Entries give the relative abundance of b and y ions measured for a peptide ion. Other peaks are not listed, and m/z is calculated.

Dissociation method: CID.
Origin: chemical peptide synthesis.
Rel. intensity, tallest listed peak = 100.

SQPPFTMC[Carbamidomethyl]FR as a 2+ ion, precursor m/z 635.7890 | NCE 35
(216.10,2.8) b2,(313.15,0.4) b3,(322.19,0.2) y2,
(410.20,0.1) b4,(431.19,0.2) y6(2+),(479.72,0.2) y7(2+),
(482.22,0.3) y3,(528.24,100.0) y8(2+),(557.27,0.2) b5,
(592.27,0.5) y9(2+),(613.26,1.0) y4,(658.32,0.2) b6,
(714.31,0.4) y5,(789.36,0.3) b7,(861.37,0.2) y6,
(949.39,0.1) b8,(958.43,1.5) y7,(1055.48,12.7) y8,
(1096.46,0.2) b9,(1183.54,0.1) y9

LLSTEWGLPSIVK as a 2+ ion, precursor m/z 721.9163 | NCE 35
(227.18,4.6) b2,(246.18,6.5) y2,(314.21,2.6) b3,
(357.23,0.5) y7(2+),(359.27,2.9) y3,(415.26,2.4) b4,
(446.30,3.5) y4,(450.27,13.4) y8(2+),(543.35,100.0) y5,
(544.30,24.9) b5,(565.32,7.3) y10(2+),(608.83,15.9) y11(2+),
(656.43,20.9) y6,(665.37,36.0) y12(2+),(713.46,85.1) y7,
(730.38,4.0) b6,(787.40,8.8) b7,(899.53,61.0) y8,
(900.48,53.6) b8,(997.54,3.5) b9,(1028.58,11.0) y9,
(1084.57,3.5) b10,(1129.63,7.5) y10,(1197.65,16.8) b11,
(1216.66,28.6) y11,(1296.72,17.1) b12,(1329.74,0.7) y12

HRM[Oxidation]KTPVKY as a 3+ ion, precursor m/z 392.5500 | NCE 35
(147.59,1.5) b2(2+),(182.08,55.0) y1,(205.13,0.1) y3(2+),
(221.10,1.1) b3(2+),(253.65,5.5) y4(2+),(285.15,10.3) b4(2+),
(294.17,3.3) b2,(310.18,19.5) y2,(335.68,5.4) b5(2+),
(384.20,6.4) b6(2+),(409.24,1.2) y3,(433.74,13.8) b7(2+),
(441.20,2.6) b3,(441.74,3.0) y7(2+),(497.78,100.0) b8(2+),
(506.30,41.5) y4,(569.30,3.5) b4,(607.34,2.4) y5,
(670.35,1.0) b5,(735.44,0.5) y6,(866.47,1.2) b7

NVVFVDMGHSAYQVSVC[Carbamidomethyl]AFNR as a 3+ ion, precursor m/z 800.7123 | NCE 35
(254.14,2.0) y4(2+),(289.16,6.7) y2,(313.19,8.1) b3,
(334.15,2.9) y5(2+),(427.20,7.8) y7(2+),(436.23,19.8) y3,
(460.26,7.7) b4,(500.24,4.4) b9(2+),(507.27,23.9) y4,
(540.77,6.6) y9(2+),(559.32,8.8) b5,(579.27,20.5) b11(2+),
(622.30,14.1) y10(2+),(657.82,4.4) y11(2+),(667.30,100.0) y5,
(674.35,11.5) b6,(701.33,13.7) y12(2+),(724.84,65.2) b13(2+),
(766.37,50.4) y6,(774.37,98.3) b14(2+),(805.39,1.9) b7,
(817.89,14.5) b15(2+),(853.40,51.1) y7,(862.41,5.7) b8,
(863.89,5.8) y15(2+),(867.42,38.6) b16(2+),(921.41,9.1) y16(2+),
(947.43,31.2) b17(2+),(952.47,25.9) y8,(970.94,9.9) y17(2+),
(982.95,15.3) b18(2+),(999.47,12.2) b9,(1044.47,24.6) y18(2+),
(1056.49,18.8) b19(2+),(1080.53,14.8) y9,(1086.50,9.8) b10,
(1094.01,50.2) y19(2+),(1113.51,14.3) b20(2+),(1157.54,13.3) b11,
(1243.59,4.0) y10,(1314.63,3.6) y11,(1320.60,9.0) b12,
(1401.66,1.6) y12,(1448.66,4.2) b13,(1538.72,0.5) y13,
(1547.73,3.1) b14,(1733.83,0.8) b16

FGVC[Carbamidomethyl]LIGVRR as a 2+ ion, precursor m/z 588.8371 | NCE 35
(175.12,31.6) y1,(205.10,20.8) b2,(300.70,4.5) y5(2+),
(304.17,15.2) b3,(331.22,17.2) y2,(357.24,7.7) y6(2+),
(430.29,15.7) y3,(437.26,39.2) y7(2+),(464.20,19.1) b4,
(486.79,26.8) y8(2+),(487.31,58.7) y4,(501.78,5.5) b9(2+),
(515.30,39.6) y9(2+),(577.28,37.3) b5,(600.39,23.4) y5,
(690.36,18.2) b6,(713.48,19.6) y6,(747.39,5.6) b7,
(846.45,6.0) b8,(873.51,16.2) y7,(972.58,2.2) y8,
(1002.56,100.0) b9,(1029.60,3.2) y9

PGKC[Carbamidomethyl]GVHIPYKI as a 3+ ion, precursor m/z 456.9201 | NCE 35
(132.10,3.7) y1,(142.09,0.1) b3(2+),(155.08,1.7) b2,
(212.13,1.5) y3(2+),(222.11,0.6) b4(2+),(260.20,16.4) y2,
(283.18,2.5) b3,(300.15,2.8) b6(2+),(317.20,4.8) y5(2+),
(368.68,22.0) b7(2+),(385.73,10.1) y6(2+),(423.26,5.2) y3,
(425.22,100.0) b8(2+),(435.27,28.8) y7(2+),(443.21,6.1) b4,
(473.75,3.1) b9(2+),(500.23,0.5) b5,(520.31,44.3) y4,
(543.79,6.9) y9(2+),(555.28,52.1) b10(2+),(599.30,6.4) b6,
(607.84,5.0) y10(2+),(619.33,44.3) b11(2+),(633.40,8.9) y5,
(636.35,11.9) y11(2+),(736.36,2.8) b7,(770.46,1.2) y6,
(849.44,9.7) b8,(869.52,0.1) y7,(926.55,0.2) y8,
(946.49,0.2) b9,(1086.58,0.1) y9,(1109.56,0.7) b10

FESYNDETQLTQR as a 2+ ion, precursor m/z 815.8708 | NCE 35
(277.12,17.6) b2,(303.18,31.2) y2,(364.15,13.0) b3,
(404.23,88.6) y3,(438.23,0.8) y7(2+),(517.31,88.4) y4,
(527.21,5.6) b4,(552.77,7.1) y9(2+),(634.30,14.4) y10(2+),
(641.26,12.8) b5,(645.37,83.7) y5,(677.82,100.0) y11(2+),
(742.34,7.9) y12(2+),(746.42,99.8) y6,(756.28,25.9) b6,
(875.46,51.7) y7,(885.33,14.3) b7,(986.37,11.6) b8,
(990.49,60.0) y8,(1104.53,68.7) y9,(1114.43,17.9) b9,
(1227.52,30.9) b10,(1267.59,24.8) y10,(1328.56,14.7) b11,
(1354.62,40.9) y11,(1456.62,10.1) b12,(1483.67,2.0) y12

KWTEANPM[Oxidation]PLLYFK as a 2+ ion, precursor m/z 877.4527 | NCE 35
(294.18,13.3) y2,(315.18,6.5) b2,(414.21,1.4) b7(2+),
(416.23,6.6) b3,(457.24,39.6) y3,(464.25,1.5) y7(2+),
(487.72,2.3) b8(2+),(512.78,2.4) y8(2+),(536.25,2.3) b9(2+),
(545.27,7.5) b4,(569.80,2.1) y9(2+),(570.33,22.8) y4,
(592.79,3.7) b10(2+),(605.32,1.1) y10(2+),(616.31,27.5) b5,
(649.33,7.4) b11(2+),(669.84,4.0) y11(2+),(683.41,2.1) y5,
(720.37,1.8) y12(2+),(730.35,26.3) b6,(780.47,38.1) y6,
(804.40,15.8) b13(2+),(813.41,51.1) y13(2+),(827.40,7.1) b7,
(927.50,4.9) y7,(974.44,15.4) b8,(1024.55,100.0) y8,
(1071.49,1.0) b9,(1138.60,42.7) y9,(1184.58,11.8) b10,
(1209.63,27.0) y10,(1297.66,27.8) b11,(1338.68,12.7) y11,
(1439.72,27.1) y12,(1460.72,17.9) b12,(1607.79,6.8) b13,
(1625.80,10.0) y13

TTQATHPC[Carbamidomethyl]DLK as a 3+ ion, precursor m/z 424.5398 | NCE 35
(147.11,1.7) y1,(203.10,25.5) b2,(260.20,81.5) y2,
(316.66,7.9) y5(2+),(331.16,2.3) b3,(385.19,2.0) y6(2+),
(402.20,2.8) b4,(435.71,5.0) y7(2+),(471.23,23.5) y8(2+),
(506.71,85.7) b9(2+),(535.25,100.0) y4,(535.26,100.0) y9(2+),
(563.25,1.4) b10(2+),(585.78,18.5) y10(2+),(632.31,3.8) y5,
(640.30,1.8) b6,(737.36,0.1) b7,(870.41,0.5) y7,
(941.45,0.1) y8,(1012.42,0.1) b9

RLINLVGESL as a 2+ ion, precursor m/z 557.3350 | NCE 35
(219.13,47.9) y2,(270.19,1.1) b2,(305.71,0.1) b5(2+),
(348.18,2.9) y3,(355.24,4.5) b6(2+),(383.28,12.6) b3,
(405.20,31.3) y4,(448.27,21.2) b8(2+),(491.79,76.3) b9(2+),
(497.32,5.4) b4,(504.27,18.4) y5,(610.40,22.6) b5,
(617.35,4.8) y6,(709.47,100.0) b6,(731.39,8.4) y7,
(766.49,9.5) b7,(844.48,1.4) y8,(895.54,91.5) b8,
(957.56,0.1) y9,(982.57,11.0) b9

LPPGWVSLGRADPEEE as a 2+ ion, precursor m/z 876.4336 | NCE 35
(277.10,0.7) y2,(308.20,0.3) b3,(365.22,0.6) b4,
(406.15,0.3) y3,(503.20,31.2) y4,(508.24,0.1) y9(2+),
(532.31,0.1) b10(2+),(551.30,5.3) b5,(567.82,0.1) b11(2+),
(601.29,0.4) y11(2+),(618.23,2.7) y5,(625.34,1.7) b12(2+),
(650.37,10.5) b6,(673.86,1.1) b13(2+),(689.26,1.2) y6,
(694.33,0.3) y12(2+),(722.84,0.3) y13(2+),(737.40,2.6) b7,
(738.39,7.2) b14(2+),(771.37,23.0) y14(2+),(802.91,16.5) b15(2+),
(819.89,100.0) y15(2+),(845.36,4.6) y7,(850.48,7.4) b8,
(902.39,12.8) y8,(907.50,1.8) b9,(1015.47,5.1) y9,
(1063.60,4.9) b10,(1102.50,22.6) y10,(1134.64,6.2) b11,
(1201.57,14.1) y11,(1249.67,49.4) b12,(1346.72,0.4) b13,
(1387.65,2.2) y12,(1444.67,3.0) y13,(1475.76,1.4) b14,
(1541.72,32.9) y14,(1604.81,0.1) b15,(1638.78,0.1) y15